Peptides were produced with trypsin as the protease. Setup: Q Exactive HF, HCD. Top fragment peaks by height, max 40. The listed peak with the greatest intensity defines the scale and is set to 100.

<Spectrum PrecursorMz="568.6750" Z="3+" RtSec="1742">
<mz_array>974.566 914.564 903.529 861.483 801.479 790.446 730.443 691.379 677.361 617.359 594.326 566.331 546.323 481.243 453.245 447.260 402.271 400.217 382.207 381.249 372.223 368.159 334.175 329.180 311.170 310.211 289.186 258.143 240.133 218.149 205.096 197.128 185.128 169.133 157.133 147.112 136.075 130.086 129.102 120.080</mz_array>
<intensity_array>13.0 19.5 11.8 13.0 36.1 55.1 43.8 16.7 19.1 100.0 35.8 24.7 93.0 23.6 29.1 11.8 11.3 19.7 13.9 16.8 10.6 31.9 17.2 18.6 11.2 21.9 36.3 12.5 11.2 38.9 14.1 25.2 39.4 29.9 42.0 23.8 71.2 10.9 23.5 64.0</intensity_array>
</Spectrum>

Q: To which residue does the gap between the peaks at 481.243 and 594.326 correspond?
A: The match is leucine or isoleucine (L/I): gap 113.083, residue mass 113.084.

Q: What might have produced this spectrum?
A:
#1 FGYILPVLALAGSLAAK (99%)

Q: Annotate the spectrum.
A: 120.080: immonium F, 129.102: y1-H2O+, 130.086: y1-NH3+, 136.075: immonium Y, 147.112: y1+, 157.133: int. LA-CO, 169.133: int. PV-CO, 185.128: int. LA, 197.128: int. PV, 205.096: b2+, 218.149: y2+, 240.133: int. GSL-H2O, 258.143: int. GSL, 289.186: y3+, 310.211: int. LPV, 329.180: int. LAGS, 334.175: int. GYI, 368.159: b3+, 381.249: int. PVLA, 402.271: y4+, 447.260: int. GYIL, 453.245: a4+, 481.243: b4+, 546.323: y6+, 566.331: a5+, 594.326: b5+, 617.359: y7+, 691.379: b6+, 730.443: y8+, 790.446: b7+, 801.479: y9+, 903.529: b8+, 914.564: y10+, 974.566: b9+

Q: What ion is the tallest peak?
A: m/z 617.359 is due to y7+, that is, the last 7 residues (AGSLAAK), charge 1+.

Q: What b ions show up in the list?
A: b2, b3, b4, b5, b6, b7, b8 and b9.

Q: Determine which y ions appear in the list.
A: y1, y2, y3, y4, y6, y7, y8, y9 and y10.

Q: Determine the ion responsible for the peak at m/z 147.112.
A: The ion at m/z 147.112 is y1+, corresponding to the last residue (K), charge 1+.